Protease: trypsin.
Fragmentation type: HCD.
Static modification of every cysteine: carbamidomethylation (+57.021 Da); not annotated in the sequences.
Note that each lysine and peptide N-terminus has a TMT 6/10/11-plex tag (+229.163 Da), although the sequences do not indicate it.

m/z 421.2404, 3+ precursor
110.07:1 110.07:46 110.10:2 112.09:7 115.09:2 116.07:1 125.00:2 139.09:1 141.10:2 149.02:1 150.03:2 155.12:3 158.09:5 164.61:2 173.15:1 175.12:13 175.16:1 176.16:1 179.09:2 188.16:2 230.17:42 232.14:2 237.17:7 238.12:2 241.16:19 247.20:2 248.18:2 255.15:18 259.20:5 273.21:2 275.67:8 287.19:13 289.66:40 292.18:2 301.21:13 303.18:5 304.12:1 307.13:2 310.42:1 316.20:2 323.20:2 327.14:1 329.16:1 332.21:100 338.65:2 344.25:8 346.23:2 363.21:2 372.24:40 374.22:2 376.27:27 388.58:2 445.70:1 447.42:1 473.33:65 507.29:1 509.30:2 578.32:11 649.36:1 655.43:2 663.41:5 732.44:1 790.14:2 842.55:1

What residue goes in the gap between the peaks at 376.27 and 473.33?
Gap: 97.06 | Match: proline (P) | Residue mass: 97.05

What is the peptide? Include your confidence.
AAHS[Phospho]LPK - 0.99

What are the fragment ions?
376.27 y1 | 473.33 y2 | 237.17 y2^2+ | 301.21 b1 | 372.24 b2 | 509.30 b3 | 255.15 b3^2+ | 338.65 b4^2+ | 655.43 y4-98 | 578.32 b4-98 | 289.66 b4-98^2+ | 273.21 a1 | 344.25 a2 | 388.58 parent-98^3+ | 110.07 immonium H | 230.17 tag ion

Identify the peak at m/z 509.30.
m/z 509.30 is assigned as b3, that is, the first 3 residues (AAH), charge 1+.

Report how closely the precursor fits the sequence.
Theoretical m/z 421.2405; mass error -0.3 ppm.